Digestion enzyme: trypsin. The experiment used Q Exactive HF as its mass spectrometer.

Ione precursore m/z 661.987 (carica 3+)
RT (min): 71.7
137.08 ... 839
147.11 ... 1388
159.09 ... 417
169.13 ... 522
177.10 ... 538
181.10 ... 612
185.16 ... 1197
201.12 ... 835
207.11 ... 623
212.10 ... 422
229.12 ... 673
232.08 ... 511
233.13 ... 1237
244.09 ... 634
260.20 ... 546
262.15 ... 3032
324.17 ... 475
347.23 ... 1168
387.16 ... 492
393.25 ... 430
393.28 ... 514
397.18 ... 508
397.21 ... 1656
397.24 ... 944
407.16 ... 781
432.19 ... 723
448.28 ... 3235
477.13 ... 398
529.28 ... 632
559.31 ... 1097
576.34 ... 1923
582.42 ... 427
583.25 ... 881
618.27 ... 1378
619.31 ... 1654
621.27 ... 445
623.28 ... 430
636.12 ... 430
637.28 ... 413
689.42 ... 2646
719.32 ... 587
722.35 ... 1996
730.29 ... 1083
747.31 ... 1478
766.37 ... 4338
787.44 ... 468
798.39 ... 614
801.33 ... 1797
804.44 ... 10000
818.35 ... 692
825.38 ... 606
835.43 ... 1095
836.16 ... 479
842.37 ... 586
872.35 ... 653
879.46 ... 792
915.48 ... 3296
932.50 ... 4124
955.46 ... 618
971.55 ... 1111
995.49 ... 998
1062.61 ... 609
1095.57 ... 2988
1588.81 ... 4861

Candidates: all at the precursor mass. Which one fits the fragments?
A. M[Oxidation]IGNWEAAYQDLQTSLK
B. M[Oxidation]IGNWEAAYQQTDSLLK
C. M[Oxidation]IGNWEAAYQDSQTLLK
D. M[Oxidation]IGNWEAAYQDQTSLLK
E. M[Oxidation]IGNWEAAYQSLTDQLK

Best fit: A
b and y ions that find a matching peak: 13 for A, 9 for B, 10 for C, 10 for D and 9 for E.

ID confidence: 99%
Peak annotations: y1 (147.11) | imm W (159.09) | SL internal (201.12) | DL internal (229.12) | a2 (233.13) | QD internal (244.09) | y2 (260.20) | y3 (347.23) | WEA internal (387.16) | YQD internal (407.16) | b4 (432.19) | y4 (448.28) | y5-NH3 (559.31) | y5 (576.34) | b5 (618.27) | y6 (689.42) | a6 (719.32) | b6-NH3 (730.29) | b6 (747.31) | b7-NH3 (801.33) | y7 (804.44) | b7 (818.35) | y14-NH3 2+ (825.38) | b8-NH3 (872.35) | y8-NH3 (915.48) | y8 (932.50) | y9 (1095.57)